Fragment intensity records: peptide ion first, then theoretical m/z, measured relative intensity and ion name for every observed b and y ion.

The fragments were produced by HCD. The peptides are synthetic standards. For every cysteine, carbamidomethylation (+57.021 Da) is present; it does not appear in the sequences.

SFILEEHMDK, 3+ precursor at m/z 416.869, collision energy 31
147.11 75 y1
235.11 56 b2
262.14 13 y2
265.62 7 y4 2+
348.19 7 b3
393.18 35 y3
394.67 7 y6 2+
451.21 58 y7 2+
461.28 13 b4
507.75 34 y8 2+
530.24 28 y4
581.28 2 y9 2+
659.28 11 y5
788.32 100 y6
901.41 48 y7

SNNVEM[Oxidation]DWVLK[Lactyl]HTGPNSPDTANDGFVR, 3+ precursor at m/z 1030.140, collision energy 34
175.12 100 y1
202.08 31 b2
316.13 20 b3
478.28 21 y4
778.38 13 y7
999.49 17 y18 2+
1091.51 23 y10
1446.66 18 y14
1884.88 13 y17

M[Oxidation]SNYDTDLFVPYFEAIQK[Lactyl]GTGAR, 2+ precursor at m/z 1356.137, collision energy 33
175.12 6 y1
235.07 15 b2
246.16 1 y2
303.18 4 y3
349.12 11 b3
404.23 2 y4
461.25 10 y5
512.18 8 b4
627.21 7 b5
661.36 7 y6
728.26 2 b6
789.42 10 y7
843.28 6 b7
902.51 4 y8
956.37 5 b8
973.54 11 y9
1102.59 6 y10
1103.44 4 b9
1202.50 1 b10
1249.65 7 y11
1412.72 3 y12
1509.77 100 y13
1608.84 16 y14
1755.91 8 y15
1868.99 2 y16

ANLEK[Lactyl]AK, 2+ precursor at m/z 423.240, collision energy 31
147.11 23 y1
186.09 99 b2
218.15 31 y2
274.16 1 y4 2+
299.17 8 b3
314.67 1 b5 2+
330.70 9 y5 2+
350.19 1 b6 2+
387.72 2 y6 2+
418.27 100 y3
428.21 1 b4
547.31 79 y4
628.33 3 b5
660.39 100 y5
699.37 1 b6
774.44 17 y6

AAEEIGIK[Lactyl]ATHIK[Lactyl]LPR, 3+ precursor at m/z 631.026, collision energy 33
143.08 40 b2
175.12 7 y1
272.12 21 b3
272.17 22 y2
385.26 12 y3
401.17 25 b4
418.26 10 y6 2+
468.78 9 y7 2+
504.30 10 y8 2+
514.25 2 b5
571.27 1 b6
585.37 29 y4
604.36 61 y9 2+
660.90 16 y10 2+
689.41 100 y11 2+
698.46 25 y5
745.96 39 y12 2+
810.48 15 y13 2+
835.51 34 y6
875.00 9 y14 2+
910.52 2 y15 2+
936.56 39 y7
1007.60 53 y8
1207.72 27 y9
1320.80 2 y10
1377.82 7 y11
1490.91 1 y12

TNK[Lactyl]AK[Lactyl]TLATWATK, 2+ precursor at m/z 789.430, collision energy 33
147.11 18 y1
216.10 21 b2
248.16 28 y2
319.20 31 y3
416.21 99 b3
487.25 21 b4
505.28 42 y4
546.31 4 y9 2+
606.32 43 y5
677.36 51 y6
681.89 15 y11 2+
687.37 8 b5
788.41 5 b6
790.45 39 y7
891.49 100 y8
901.50 3 b7
972.54 2 b8
1073.58 16 b9
1091.61 94 y9
1162.65 78 y10
1362.76 24 y11

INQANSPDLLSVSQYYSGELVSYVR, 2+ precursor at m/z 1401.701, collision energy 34
175.12 100 y1
228.13 24 b2
274.19 18 y2
356.19 54 b3
427.23 22 b4
437.25 23 y3
524.28 58 y4
623.35 19 y5
736.44 40 y6
922.50 22 y8
1009.53 41 y9
1172.59 39 y10
1463.72 25 y12
1550.75 81 y13
1649.82 21 y14
1736.85 42 y15

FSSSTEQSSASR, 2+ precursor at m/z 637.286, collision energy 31
175.12 22 y1
235.11 63 b2
262.15 13 y2
322.14 4 b3
333.19 14 y3
382.68 2 y7 2+
409.17 2 b4
420.22 31 y4
433.20 9 y8 2+
476.72 5 y9 2+
507.25 81 y5
510.22 2 b5
520.24 3 y10 2+
563.75 1 y11 2+
635.31 84 y6
764.35 78 y7
767.32 2 b7
854.35 1 b8
865.40 73 y8
941.38 1 b9
952.43 62 y9
1012.42 1 b10
1039.47 100 y10
1099.45 1 b11
1126.50 41 y11